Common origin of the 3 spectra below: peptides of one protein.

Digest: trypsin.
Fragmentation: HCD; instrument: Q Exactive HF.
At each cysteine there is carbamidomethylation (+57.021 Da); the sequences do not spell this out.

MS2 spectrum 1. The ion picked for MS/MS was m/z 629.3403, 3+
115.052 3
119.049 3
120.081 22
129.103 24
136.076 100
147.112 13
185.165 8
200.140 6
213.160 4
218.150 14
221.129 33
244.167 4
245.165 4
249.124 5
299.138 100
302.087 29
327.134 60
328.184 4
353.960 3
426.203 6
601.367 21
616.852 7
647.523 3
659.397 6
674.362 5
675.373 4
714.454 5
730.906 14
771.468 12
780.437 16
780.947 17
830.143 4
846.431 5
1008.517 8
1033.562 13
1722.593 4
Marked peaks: {"147.11": "y1", "218.15": "y2", "601.37": "y6", "714.45": "y7", "771.47": "y8", "1033.56": "y10", "616.85": "y12²⁺", "674.36": "y13²⁺", "730.91": "y14²⁺", "780.44": "y15²⁺", "327.13": "b2", "426.20": "b3", "129.10": "y1-H2O", "200.14": "y2-H2O", "299.14": "a2", "185.17": "VL-CO internal", "213.16": "VL internal", "328.18": "VLD internal", "120.08": "F immonium", "136.08": "Y immonium"}
Possible sequences:
* YYVLDAKDFGIGNVIAK (0.99)

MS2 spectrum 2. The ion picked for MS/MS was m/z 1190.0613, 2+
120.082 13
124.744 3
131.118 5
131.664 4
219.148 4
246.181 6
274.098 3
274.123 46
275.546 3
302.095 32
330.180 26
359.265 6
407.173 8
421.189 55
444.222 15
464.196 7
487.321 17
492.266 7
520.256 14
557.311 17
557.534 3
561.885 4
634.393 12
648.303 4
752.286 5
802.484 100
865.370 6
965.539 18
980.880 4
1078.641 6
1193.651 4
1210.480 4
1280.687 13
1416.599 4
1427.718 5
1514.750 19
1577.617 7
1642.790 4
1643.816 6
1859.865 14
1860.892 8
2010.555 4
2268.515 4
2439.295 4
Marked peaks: {"246.18": "y2", "359.27": "y3", "487.32": "y4", "634.39": "y5", "802.48": "y7", "965.54": "y8", "1078.64": "y9", "1193.65": "y10", "1280.69": "y11", "1427.72": "y12", "1514.75": "y13", "1642.79": "y15", "1859.87": "y17", "274.12": "b2", "421.19": "b3", "520.26": "b4", "865.37": "b8", "1577.62": "b14", "492.27": "a4", "407.17": "CFV internal", "444.22": "PAFQ internal", "464.20": "CFVG internal", "120.08": "F immonium"}
Possible sequences:
* ICFVGCGASM[+15.9949]SDLYPAFQLVK (0.99)

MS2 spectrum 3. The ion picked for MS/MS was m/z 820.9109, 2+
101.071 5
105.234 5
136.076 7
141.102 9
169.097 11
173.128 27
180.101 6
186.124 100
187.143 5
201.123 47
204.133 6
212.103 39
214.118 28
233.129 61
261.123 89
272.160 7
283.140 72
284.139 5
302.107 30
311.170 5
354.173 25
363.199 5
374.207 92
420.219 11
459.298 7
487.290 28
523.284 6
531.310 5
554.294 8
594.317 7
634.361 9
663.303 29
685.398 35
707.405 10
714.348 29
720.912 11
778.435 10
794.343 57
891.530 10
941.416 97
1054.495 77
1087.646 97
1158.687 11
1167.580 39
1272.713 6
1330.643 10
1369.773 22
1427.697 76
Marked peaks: {"363.20": "y3", "420.22": "y4", "663.30": "y6", "794.34": "y7", "941.42": "y8", "1054.50": "y9", "1167.58": "y10", "1330.64": "y11", "1427.70": "y12", "714.35": "y12²⁺", "214.12": "b2", "311.17": "b3", "186.12": "a2", "233.13": "PY-CO internal", "261.12": "PY internal", "374.21": "PYL internal", "487.29": "PYLL internal", "634.36": "PYLLF internal", "136.08": "Y immonium"}
Possible sequences:
* NVPYLLFMNEGSTR (0.99)
Likely also present: SIAPNAPVIALAGYVGK, charge 2, m/z 820.97; its peaks: b2 201.12, y2 204.13, b3 272.16, y5 523.28, b6 554.29, y7 707.41, y9 891.53, y11 1087.65, y12 1158.69, y14 1369.77

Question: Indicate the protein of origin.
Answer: Fructosamine deglycase (BSQ50_11620, A0A3Q8D1D1, Liquorilactobacillus nagelii).

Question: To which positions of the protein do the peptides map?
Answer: ICFVGCGASMSDLYPAFQLVK (20-40), NVPYLLFMNEGSTR (235-248), YYVLDAKDFGIGNVIAK (265-281).

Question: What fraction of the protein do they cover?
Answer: 16% (52 of 323 residues).